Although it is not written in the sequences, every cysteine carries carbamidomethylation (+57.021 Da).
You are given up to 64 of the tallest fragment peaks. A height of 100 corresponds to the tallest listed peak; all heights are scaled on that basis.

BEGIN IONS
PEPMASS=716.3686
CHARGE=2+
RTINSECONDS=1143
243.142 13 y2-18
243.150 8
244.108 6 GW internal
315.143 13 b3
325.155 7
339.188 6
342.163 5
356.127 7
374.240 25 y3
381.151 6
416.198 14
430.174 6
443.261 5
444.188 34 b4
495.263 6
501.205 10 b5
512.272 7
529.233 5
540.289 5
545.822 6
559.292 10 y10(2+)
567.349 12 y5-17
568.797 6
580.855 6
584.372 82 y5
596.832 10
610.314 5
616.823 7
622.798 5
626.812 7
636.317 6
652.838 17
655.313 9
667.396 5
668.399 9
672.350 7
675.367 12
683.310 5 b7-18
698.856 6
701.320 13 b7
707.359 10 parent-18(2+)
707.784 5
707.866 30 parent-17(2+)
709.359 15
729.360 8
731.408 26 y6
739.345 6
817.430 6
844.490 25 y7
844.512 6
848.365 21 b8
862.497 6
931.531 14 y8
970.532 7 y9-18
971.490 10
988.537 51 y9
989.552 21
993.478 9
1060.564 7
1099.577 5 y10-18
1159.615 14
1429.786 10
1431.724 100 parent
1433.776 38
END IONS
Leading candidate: AGWEGSLM[+15.9949]PLINK - near certain
Theoretical neutral mass: 1430.7228 Da
Share of listed intensity explained: 58%
Cleavages seen: 7 of 12
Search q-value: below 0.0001
Source protein: DNA polymerase III, delta subunit (Amuc_0811, B2UQA9)
Residues: 171-183
Protein's organism: Akkermansia muciniphila
Order not shown by the fragments: A1-W3, P9-L10, I11-K13

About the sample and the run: This one is from Akkermansia muciniphila ATCC BAA-835. Sample conditions: strain: ATCC BAA-835; treatment: monoculture; medium: BHI base medium; material: cell pellet; time: 24 h. The enzyme used for digestion was trypsin. Instrument: timsTOF Pro.